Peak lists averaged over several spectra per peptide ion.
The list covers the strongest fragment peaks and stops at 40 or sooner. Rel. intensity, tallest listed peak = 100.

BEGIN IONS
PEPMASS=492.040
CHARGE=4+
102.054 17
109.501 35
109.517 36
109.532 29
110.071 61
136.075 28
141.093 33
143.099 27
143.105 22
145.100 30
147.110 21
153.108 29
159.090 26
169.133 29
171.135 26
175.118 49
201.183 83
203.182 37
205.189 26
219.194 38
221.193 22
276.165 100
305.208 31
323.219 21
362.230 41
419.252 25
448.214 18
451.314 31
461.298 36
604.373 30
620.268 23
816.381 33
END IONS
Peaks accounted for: 175.118 (y1); 276.165 (y2); 448.214 (y4); 816.381 (y8); 604.373 (b2); 159.090 (W immonium); 305.208 (whole tag)
Peptide call: (+304.21)-WLLK(+304.21)PVGDGDTR (99%)
Mods: an iTRAQ 8-plex tag on the N-terminus and an iTRAQ 8-plex tag on K4 | Chemical formula: C75[13C]14H145N23[15N]2O24 | Theoretical neutral mass: 1964.1305 Da | Backbone bonds with an ion: 5 of 11

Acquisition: organism=Arabidopsis thaliana. Fragmentation = HCD.